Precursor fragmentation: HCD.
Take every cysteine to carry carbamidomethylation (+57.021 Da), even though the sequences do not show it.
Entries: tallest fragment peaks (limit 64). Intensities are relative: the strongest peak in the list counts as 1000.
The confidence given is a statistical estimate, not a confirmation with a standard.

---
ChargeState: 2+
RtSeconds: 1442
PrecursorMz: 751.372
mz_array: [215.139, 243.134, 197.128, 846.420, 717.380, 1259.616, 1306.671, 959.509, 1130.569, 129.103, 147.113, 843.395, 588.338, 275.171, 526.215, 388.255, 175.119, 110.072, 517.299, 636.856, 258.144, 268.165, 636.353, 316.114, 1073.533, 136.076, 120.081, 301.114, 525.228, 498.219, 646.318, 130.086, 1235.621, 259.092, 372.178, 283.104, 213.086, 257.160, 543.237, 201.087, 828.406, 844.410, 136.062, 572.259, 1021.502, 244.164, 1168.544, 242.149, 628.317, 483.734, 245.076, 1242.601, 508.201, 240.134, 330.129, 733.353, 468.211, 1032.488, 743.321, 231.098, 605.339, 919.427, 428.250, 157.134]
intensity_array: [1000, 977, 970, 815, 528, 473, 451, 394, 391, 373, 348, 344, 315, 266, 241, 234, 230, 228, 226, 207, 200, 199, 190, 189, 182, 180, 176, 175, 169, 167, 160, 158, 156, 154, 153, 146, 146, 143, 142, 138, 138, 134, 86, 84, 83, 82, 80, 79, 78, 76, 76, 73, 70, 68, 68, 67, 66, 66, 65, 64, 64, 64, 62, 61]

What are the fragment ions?
mz,ion
147.113,y1
275.171,y2
388.255,y3
517.299,y4
588.338,y5
717.380,y6
846.420,y7
959.509,y8
1073.533,y9
1130.569,y10
1259.616,y11
243.134,b2
372.178,b3
543.237,b5
129.103,y1-H2O
130.086,y1-NH3
257.160,y2-H2O
258.144,y2-NH3
828.406,y7-H2O
1242.601,y11-NH3
525.228,b5-H2O
526.215,b5-NH3
215.139,a2
201.087,internal EA
231.098,internal EE-CO
242.149,internal IQ
259.092,internal EE
283.104,internal EGN-H2O
301.114,internal EGN
316.114,internal EEG
330.129,internal EEA

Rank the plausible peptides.
LEEGNLEEAEIQK - secure

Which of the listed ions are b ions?
b2, b3 and b5.

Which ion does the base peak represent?
The m/z 215.139 peak is a2, meaning the first 2 residues (LE), charge 1+, minus CO.

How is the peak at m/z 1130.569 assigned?
m/z 1130.569 = y10; the last 10 residues (GNLEEAEIQK), charge 1+.

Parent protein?
Oxysterol-binding protein-related protein 3 (OSBPL3, Q9H4L5), residues 817 to 829.